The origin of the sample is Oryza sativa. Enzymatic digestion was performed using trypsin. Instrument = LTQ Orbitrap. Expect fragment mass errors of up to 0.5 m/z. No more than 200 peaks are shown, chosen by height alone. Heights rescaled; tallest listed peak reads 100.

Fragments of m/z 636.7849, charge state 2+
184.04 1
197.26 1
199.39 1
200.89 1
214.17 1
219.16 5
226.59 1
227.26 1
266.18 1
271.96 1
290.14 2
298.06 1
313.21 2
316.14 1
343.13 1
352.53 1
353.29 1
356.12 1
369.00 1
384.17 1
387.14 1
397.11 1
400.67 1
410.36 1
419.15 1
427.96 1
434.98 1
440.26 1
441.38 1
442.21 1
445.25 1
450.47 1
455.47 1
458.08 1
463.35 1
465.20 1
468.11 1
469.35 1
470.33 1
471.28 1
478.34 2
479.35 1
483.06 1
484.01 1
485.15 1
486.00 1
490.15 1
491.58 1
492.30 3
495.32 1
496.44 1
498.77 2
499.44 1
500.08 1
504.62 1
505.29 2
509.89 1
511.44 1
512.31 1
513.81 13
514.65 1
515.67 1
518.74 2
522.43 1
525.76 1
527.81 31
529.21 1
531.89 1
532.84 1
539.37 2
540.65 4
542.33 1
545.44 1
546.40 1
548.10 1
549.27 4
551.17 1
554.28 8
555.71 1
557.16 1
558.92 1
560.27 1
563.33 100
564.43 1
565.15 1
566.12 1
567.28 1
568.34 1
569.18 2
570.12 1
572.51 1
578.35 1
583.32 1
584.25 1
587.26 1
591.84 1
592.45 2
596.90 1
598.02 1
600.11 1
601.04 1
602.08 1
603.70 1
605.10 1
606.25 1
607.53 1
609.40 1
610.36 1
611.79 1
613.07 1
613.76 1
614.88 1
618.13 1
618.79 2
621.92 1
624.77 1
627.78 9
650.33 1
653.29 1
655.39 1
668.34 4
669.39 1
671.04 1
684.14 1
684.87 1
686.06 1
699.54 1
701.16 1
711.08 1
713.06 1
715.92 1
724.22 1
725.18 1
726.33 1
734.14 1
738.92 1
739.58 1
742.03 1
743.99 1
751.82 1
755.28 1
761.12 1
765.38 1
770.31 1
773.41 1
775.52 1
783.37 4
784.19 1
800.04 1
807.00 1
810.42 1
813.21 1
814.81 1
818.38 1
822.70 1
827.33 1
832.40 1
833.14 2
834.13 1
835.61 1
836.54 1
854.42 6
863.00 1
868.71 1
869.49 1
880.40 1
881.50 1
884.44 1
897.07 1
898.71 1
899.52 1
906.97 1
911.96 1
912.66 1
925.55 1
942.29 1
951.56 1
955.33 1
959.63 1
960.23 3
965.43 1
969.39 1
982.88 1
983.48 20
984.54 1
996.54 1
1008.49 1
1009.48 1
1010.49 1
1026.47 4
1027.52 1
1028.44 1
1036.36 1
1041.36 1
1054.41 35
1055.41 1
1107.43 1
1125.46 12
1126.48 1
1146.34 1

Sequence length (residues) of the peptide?
Residue count: 12.

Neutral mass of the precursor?
Using (m/z − 1.00728) × 2, the mass is 1271.555 Da.

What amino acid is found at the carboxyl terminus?
E, that is, glutamate.

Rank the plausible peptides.
* VGRPEEDAEAAE [confident]

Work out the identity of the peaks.
219.16 is y2, 290.14 is y3, 492.30 is b9++, 518.74 is b10-H2O++, 527.81 is b10++, 554.28 is b11-H2O++, 563.33 is b11++, 627.78 is prec-H2O++, 668.34 is b6, 669.39 is b6 13C, 783.37 is b7, 784.19 is b7 13C, 854.42 is b8, 983.48 is b9, 984.54 is b9 13C, 1026.47 is a10, 1054.41 is b10, 1055.41 is b10 13C, 1125.46 is b11, 1126.48 is b11 13C

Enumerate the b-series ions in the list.
b6, b7, b8, b9, b10 and b11.

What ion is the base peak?
The annotation at m/z 563.33 is b11++, which stands for the first 11 residues (VGRPEEDAEAA), charge 2+.

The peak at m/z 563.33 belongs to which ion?
The ion at m/z 563.33 is b11++, corresponding to the first 11 residues (VGRPEEDAEAA), charge 2+.